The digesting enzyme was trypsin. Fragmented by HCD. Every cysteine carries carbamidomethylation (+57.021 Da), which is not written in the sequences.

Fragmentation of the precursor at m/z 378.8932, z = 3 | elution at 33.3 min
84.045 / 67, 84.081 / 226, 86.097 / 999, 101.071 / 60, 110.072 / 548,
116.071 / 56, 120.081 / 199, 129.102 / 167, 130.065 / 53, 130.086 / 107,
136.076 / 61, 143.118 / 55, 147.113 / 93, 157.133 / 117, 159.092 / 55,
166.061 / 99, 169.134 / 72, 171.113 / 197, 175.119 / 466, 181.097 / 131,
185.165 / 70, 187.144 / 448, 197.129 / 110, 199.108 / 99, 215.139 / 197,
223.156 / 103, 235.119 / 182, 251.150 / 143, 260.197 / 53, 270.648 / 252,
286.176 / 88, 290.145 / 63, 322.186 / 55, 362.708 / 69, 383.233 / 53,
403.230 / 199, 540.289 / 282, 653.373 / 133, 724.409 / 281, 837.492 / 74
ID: VPTLAIHLDR
Conf.: 99%
Alternatives: none
Modified residues: none
Chemical formula: C51H87N15O14
Calculated monoisotopic mass: 1133.6557 Da
Intensity explained: 74%
Neutral mass: 1133.658 Da
Order taken from the database: V1-P2
Marked peaks: y(1) at 175.119 | y(2) at 290.145 | y(3) at 403.230 | y(4) at 540.289 | y(4)^2 at 270.648 | y(5) at 653.373 | y(6) at 724.409 | y(6)^2 at 362.708 | y(7) at 837.492 | b(2) at 197.129 | a(2) at 169.134 | int. PT-CO at 171.113 | int. PT-H2O at 181.097 | int. TL-CO at 187.144 | int. PT at 199.108 | int. TL at 215.139 | int. IH-CO at 223.156 | int. IH at 251.150 | int. TLA at 286.176 | int. AIH at 322.186 | imm L/I at 86.097 | imm H at 110.072